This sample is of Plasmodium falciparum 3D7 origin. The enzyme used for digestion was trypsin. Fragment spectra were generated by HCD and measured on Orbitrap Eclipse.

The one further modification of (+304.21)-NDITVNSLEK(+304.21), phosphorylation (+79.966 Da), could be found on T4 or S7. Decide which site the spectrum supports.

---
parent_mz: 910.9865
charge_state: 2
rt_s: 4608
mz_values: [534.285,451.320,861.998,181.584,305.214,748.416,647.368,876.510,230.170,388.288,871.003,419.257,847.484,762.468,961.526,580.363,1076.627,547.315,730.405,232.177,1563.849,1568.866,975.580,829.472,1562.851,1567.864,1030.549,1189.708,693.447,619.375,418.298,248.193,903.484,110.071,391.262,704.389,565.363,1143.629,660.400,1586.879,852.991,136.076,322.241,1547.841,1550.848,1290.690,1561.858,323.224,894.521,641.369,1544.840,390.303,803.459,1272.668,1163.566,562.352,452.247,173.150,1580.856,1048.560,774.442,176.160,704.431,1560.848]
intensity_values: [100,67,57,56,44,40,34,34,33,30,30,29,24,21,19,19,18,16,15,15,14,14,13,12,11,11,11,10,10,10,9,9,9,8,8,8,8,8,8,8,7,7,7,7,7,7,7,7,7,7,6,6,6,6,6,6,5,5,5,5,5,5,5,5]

The modified residue is S7: (+304.21)-NDITVNS(+79.97)LEK(+304.21). S7 accounts for b4 at 748.416, b5 at 847.484 and b6 at 961.526, which T4 cannot do.

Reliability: secure
Peaks accounted for:
m/z 534.285: b2
m/z 451.320: y1
m/z 861.998: p-H3PO4^2
m/z 305.214: intact tag
m/z 748.416: b4
m/z 647.368: b3
m/z 876.510: y5-H3PO4
m/z 419.257: b1
m/z 847.484: b5
m/z 762.468: y4-H3PO4
m/z 961.526: b6
m/z 580.363: y2
m/z 1076.627: y7-H3PO4
m/z 730.405: b4-H2O
m/z 975.580: y6-H3PO4
m/z 829.472: b5-H2O
m/z 1030.549: b7-H3PO4
m/z 1189.708: y8-H3PO4
m/z 693.447: y3
m/z 619.375: a3
m/z 391.262: a1
m/z 1143.629: b8-H3PO4
m/z 1272.668: b9-H3PO4
m/z 562.352: y2-H2O